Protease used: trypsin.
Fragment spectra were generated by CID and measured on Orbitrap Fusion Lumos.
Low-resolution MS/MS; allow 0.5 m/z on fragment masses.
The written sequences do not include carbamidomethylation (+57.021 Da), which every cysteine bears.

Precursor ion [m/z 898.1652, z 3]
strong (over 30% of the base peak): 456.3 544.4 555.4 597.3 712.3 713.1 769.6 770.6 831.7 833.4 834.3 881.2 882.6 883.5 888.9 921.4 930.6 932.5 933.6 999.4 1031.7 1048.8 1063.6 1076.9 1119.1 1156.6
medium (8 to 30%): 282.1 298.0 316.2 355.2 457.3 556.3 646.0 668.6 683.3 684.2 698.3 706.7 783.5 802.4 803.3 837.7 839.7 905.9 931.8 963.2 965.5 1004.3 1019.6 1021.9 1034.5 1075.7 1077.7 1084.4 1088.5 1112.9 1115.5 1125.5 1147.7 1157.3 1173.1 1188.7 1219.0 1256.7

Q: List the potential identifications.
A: [-17.0265]-QAVEADVHVVGVSSLAAGHLTLVPALR
Estimated confidence: very high, 99%

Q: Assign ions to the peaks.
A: 769.6 [y7+], 932.5 [b9+], 831.7 [y17++], 597.3 [b6+], 456.3 [y4+], 882.6 [y8+], 1076.9 [y10+], 930.6 [y19++], 999.4 [y20++], 1031.7 [b10+], 833.4 [b8+], 555.4 [y5+], 881.2 [y18++], 1119.1 [b23++], 933.6 [b9+ 13C], 770.6 [y7+ 13C], 1048.8 [y21++], 1004.3 [b21-H2O++], 668.6 [y6+], 837.7 [b18++ or y25+++], 1019.6 [y9+], 457.3 [y4+ 13C], 1147.7 [y11+], 1256.7 [b13-H2O+], 282.1 [b3+], 1088.5 [b11+], 905.9 [b19++], 556.3 [y5+ 13C], 1077.7 [y10+ 13C]